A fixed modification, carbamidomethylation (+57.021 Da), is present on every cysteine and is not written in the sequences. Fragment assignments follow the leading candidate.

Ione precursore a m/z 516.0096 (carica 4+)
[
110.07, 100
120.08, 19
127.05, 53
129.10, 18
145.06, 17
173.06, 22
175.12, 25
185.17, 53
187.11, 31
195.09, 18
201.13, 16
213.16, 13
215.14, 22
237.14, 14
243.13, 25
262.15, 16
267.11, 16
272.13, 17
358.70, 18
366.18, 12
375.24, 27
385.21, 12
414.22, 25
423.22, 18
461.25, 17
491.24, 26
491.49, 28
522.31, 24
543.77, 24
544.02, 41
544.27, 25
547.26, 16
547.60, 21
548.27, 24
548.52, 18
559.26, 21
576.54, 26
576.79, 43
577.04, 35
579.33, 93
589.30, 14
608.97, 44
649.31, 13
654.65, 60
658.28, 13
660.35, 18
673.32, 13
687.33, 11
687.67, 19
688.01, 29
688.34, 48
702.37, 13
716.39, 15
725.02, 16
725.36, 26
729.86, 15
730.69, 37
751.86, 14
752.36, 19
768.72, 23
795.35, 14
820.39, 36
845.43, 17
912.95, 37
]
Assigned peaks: 175.12 -> y1, 262.15 -> y2, 375.24 -> y3, 522.31 -> y4, 579.33 -> y5, 716.39 -> y6, 358.70 -> y6++, 845.43 -> y7, 423.22 -> y7++, 687.33 -> y11++, 751.86 -> y12++, 820.39 -> y13++, 547.26 -> y13+++, 912.95 -> y15++, 608.97 -> y15+++, 654.65 -> y16+++, 491.24 -> y16++++, 237.14 -> b2, 187.11 -> b5+++, 673.32 -> b11++, 414.22 -> y7-H2O++, 687.67 -> p+++, 195.09 -> internal-HG, 201.13 -> internal-IS, 267.11 -> internal-HE, 110.07 -> immonium H, 120.08 -> immonium F, 491.49 -> y16++++ isotope, 547.60 -> y13+++ isotope, 688.01 -> p+++ isotope, 688.34 -> p+++ 2nd isotope, 752.36 -> y12++ isotope
Leading candidate: VHGKHEERQDEHGFISR (confident, 99%)
Formula: C87H133N31O28 | Backbone bonds with an ion: 12 of 16 | Protein: Alpha-crystallin B chain (CRYAB, P02511) | Position in protein: 100-116 | Observed mass: 2060.009 Da

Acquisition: Organism(s): Homo sapiens. MS2 fragmentation method: HCD.